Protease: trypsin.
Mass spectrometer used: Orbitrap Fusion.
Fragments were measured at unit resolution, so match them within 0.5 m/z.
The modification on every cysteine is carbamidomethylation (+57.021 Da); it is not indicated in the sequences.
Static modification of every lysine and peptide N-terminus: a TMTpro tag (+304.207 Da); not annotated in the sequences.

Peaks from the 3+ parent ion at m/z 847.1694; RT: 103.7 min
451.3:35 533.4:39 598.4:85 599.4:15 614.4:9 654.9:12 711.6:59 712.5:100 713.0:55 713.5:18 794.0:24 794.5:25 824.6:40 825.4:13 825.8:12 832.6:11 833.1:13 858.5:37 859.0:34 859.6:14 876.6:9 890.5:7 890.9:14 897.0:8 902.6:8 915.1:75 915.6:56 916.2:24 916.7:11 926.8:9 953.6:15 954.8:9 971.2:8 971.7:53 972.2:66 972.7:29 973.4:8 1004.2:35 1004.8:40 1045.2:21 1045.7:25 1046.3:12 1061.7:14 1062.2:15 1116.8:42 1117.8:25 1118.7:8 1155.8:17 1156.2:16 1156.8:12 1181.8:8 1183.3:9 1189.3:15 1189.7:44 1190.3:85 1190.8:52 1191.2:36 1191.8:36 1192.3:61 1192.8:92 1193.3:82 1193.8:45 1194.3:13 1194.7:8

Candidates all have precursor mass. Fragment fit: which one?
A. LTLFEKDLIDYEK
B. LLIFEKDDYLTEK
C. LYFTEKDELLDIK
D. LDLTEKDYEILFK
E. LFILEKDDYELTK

D, i.e. LDLTEKDYEILFK.

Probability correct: 0.99
What each peak is: 451.3: y(1); 533.4: b(2); 598.4: y(2); 599.4: y(2)+i; 654.9: b(6)^2; 711.6: y(3); 712.5: b(7)^2; 794.0: b(8)^2; 824.6: y(4); 825.4: y(4)+i; 832.6: y(8)^2; 858.5: b(9)^2 or b(5)-H2O; 876.6: b(5); 897.0: y(9)^2; 915.1: b(10)^2; 953.6: y(5); 954.8: y(5)+i; 971.7: b(11)^2; 1004.2: y(11)^2; 1045.2: b(12)^2; 1061.7: y(12)^2; 1116.8: y(6); 1117.8: y(6)+i